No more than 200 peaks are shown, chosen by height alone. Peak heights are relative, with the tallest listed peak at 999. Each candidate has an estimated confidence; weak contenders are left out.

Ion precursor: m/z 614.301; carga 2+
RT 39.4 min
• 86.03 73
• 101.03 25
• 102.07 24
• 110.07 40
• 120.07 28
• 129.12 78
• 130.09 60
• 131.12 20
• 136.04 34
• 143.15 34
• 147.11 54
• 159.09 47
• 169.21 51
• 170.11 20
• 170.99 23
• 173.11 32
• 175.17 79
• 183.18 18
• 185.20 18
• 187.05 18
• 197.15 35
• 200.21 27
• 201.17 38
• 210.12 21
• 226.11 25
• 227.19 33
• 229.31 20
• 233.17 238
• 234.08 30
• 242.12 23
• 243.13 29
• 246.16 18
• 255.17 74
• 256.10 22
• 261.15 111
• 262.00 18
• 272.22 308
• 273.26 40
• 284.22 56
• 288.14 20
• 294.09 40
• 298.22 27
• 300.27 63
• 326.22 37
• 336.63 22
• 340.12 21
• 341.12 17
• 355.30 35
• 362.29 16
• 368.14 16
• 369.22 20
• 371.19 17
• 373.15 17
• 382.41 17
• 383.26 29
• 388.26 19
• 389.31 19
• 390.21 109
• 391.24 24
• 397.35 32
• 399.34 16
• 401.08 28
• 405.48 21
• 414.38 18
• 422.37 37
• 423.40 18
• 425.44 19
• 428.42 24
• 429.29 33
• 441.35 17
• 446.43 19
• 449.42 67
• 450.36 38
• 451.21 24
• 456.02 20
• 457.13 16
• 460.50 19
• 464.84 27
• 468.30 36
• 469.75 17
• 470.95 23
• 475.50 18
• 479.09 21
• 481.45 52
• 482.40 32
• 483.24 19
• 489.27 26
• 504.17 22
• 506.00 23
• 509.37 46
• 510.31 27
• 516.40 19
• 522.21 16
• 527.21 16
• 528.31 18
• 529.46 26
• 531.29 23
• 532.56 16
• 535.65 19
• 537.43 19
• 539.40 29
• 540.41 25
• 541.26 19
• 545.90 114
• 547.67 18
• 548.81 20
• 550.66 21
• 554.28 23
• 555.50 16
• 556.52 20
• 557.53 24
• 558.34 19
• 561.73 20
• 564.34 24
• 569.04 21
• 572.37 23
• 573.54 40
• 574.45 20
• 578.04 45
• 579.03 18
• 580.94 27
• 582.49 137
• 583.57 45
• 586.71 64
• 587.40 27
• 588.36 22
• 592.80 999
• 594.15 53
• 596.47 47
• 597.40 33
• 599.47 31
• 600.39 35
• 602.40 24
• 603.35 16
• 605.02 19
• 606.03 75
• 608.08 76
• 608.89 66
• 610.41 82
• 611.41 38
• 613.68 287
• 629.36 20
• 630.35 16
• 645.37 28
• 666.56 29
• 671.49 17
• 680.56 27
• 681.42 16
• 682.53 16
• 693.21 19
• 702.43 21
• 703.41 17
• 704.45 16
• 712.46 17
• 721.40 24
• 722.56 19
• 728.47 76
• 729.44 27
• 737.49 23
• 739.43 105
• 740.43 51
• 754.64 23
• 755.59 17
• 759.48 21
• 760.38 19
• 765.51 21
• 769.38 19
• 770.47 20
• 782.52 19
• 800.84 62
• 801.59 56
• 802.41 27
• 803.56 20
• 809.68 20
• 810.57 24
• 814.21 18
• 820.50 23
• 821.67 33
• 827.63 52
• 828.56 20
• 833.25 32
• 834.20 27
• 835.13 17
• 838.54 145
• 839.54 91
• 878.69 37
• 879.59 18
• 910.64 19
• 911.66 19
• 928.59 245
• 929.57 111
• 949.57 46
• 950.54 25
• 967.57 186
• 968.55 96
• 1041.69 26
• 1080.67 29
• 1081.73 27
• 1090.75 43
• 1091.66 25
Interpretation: M[+15.9949]LEVETSQFK, 99%
Mods: oxidation on M1
Monoisotopic mass: 1226.5853 Da
Bonds covered: 8 of 9
Taxon: Toxoplasma gondii
Observed mass: 1226.587 Da
Residues the ladder does not order: Q8-F9
Explained peaks: 147.11 (y1 +K), 422.37 (y3 +QF), 509.37 (y4 +S), 610.41 (y5 +T), 739.43 (y6 +E), 838.54 (y7 +V), 967.57 (y8 +E), 1080.67 (y9 +L), 261.15 (b2 +M[+15.9949]L), 390.21 (b3 +E), 489.27 (b4 +V), 721.40 (y6-H2O), 820.50 (y7-H2O), 949.57 (y8-H2O), 600.39 (b5-H2O), 233.17 (a2), 391.24 (b3 isotope), 611.41 (y5 isotope), 740.43 (y6 isotope), 839.54 (y7 isotope), 968.55 (y8 isotope)

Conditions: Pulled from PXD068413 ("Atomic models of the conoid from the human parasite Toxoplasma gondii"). This one is from Toxoplasma gondii. Cryo-EM structures of the Toxoplasma gondii conoid complexes were determined and conoid proteins identified. Proteomics of isolated conoid preparations (gel-separated, pooled sections) supported protein identification; a single run is deposited. The digestion used trypsin. Note that the instrument was Orbitrap Eclipse. Fragments were measured at unit resolution, so match them within 0.5 m/z.